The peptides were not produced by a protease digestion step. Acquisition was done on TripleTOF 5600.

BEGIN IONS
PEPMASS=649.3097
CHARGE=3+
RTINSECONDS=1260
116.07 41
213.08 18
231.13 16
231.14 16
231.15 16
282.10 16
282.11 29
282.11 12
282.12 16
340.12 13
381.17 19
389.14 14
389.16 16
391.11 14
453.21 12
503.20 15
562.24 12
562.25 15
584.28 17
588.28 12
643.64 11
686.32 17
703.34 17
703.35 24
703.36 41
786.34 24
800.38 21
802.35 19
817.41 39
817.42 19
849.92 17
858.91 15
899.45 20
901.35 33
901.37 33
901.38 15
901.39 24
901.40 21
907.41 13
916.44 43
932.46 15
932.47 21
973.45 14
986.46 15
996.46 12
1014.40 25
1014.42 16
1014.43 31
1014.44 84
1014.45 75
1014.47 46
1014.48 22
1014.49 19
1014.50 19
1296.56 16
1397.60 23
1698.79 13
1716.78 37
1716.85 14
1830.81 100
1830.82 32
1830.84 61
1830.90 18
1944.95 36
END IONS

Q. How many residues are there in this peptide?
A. 16 residues.

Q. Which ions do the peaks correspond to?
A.
y7	932.46
y15	1830.90
b2	213.08
b5	562.25
b7	786.34
b8	901.37
b9	1014.45
b14	1716.78
b14 2+	858.91
b15	1830.84
b3-H2O	282.11
b9-H2O	996.46
b14-H2O	1698.79
b15-NH3 2+	907.41
a9	986.46
precursor-NH3 3+	643.64
int. HSDI	453.21
int. PKWYQ	703.35

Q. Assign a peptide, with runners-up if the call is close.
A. DPSVYHSDIPKWYQNP
Reliability: almost certain

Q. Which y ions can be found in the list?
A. y7 and y15.

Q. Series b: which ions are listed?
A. b2, b5, b7, b8, b9, b14 and b15.